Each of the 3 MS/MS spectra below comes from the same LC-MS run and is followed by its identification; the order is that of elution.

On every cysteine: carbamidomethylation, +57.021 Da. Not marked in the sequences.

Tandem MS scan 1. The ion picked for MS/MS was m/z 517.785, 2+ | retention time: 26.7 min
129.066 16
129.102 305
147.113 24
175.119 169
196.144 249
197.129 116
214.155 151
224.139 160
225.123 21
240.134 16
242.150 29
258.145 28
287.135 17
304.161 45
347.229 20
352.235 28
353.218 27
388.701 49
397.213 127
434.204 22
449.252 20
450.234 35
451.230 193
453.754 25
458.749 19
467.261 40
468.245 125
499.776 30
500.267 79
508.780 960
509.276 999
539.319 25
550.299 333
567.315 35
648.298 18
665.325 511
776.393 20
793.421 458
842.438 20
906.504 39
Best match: QLKDVFER
Est. probability: 0.99
Could also be: none
Elemental formula: C46H75N13O14; Theoretical neutral mass: 1033.5556 Da
Peaks accounted for: 175.119: y1; 214.155: a2; 224.139: b2-H2O; 225.123: b2-NH3; 242.150: b2; 287.135: y2-NH3; 304.161: y2; 352.235: b3-H2O; 353.218: b3-NH3; 388.701: y6-NH3^2; 397.213: y6^2; 434.204: y3-NH3; 451.230: y3; 453.754: y7^2; 467.261: b4-H2O; 468.245: b4-NH3; 508.780: precursor-H2O^2; 509.276: precursor-NH3^2; 550.299: y4; 567.315: b5-NH3; 648.298: y5-NH3; 665.325: y5; 776.393: y6-NH3; 793.421: y6; 842.438: b7-H2O; 906.504: y7

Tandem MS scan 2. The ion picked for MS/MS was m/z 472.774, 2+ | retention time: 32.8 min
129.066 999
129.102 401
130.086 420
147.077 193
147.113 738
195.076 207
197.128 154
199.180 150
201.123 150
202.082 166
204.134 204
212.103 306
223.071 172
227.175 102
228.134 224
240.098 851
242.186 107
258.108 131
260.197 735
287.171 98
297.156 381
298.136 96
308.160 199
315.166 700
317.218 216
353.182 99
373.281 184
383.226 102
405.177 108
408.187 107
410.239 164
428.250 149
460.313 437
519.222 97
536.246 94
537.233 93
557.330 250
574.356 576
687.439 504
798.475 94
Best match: EQLNSLLK
Est. probability: 0.99
Could also be: none
Elemental formula: C41H73N11O14; Theoretical neutral mass: 943.5338 Da
Peaks accounted for: 129.102: y1-H2O; 130.086: y1-NH3; 147.113: y1; 199.180: LL-CO internal; 201.123: SL internal; 202.082: NS internal; 227.175: LL internal; 228.134: LN internal; 240.098: b2-H2O; 242.186: y2-H2O; 258.108: b2; 260.197: y2; 297.156: LNS-H2O internal; 315.166: LNS internal; 353.182: b3-H2O; 373.281: y3; 428.250: LNSL internal; 460.313: y4; 557.330: y5-NH3; 574.356: y5; 687.439: y6; 798.475: y7-NH3

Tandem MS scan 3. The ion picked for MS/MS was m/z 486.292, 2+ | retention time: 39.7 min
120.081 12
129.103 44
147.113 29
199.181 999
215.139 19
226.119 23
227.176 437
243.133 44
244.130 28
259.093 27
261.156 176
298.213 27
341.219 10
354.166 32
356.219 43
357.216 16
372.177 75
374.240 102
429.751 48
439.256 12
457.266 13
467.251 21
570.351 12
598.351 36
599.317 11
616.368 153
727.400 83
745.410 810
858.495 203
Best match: LLEELLNK
Est. probability: 0.99
Could also be: none
Elemental formula: C44H78N10O14; Theoretical neutral mass: 970.5699 Da
Peaks accounted for: 129.103: y1-H2O; 147.113: y1; 199.181: a2; 215.139: LE-CO internal; 227.176: b2; 243.133: LE internal; 244.130: y2-NH3; 259.093: EE internal; 261.156: y2; 341.219: LLN internal; 354.166: LEE-H2O internal; 356.219: b3; 357.216: y3-NH3; 372.177: LEE internal; 374.240: y3; 429.751: y7^2; 467.251: b4-H2O; 570.351: a5; 598.351: b5; 616.368: y5; 727.400: y6-H2O; 745.410: y6; 858.495: y7

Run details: The sample: run type: standard. MS2 fragmentation method: HCD. The peptides are synthetic standards.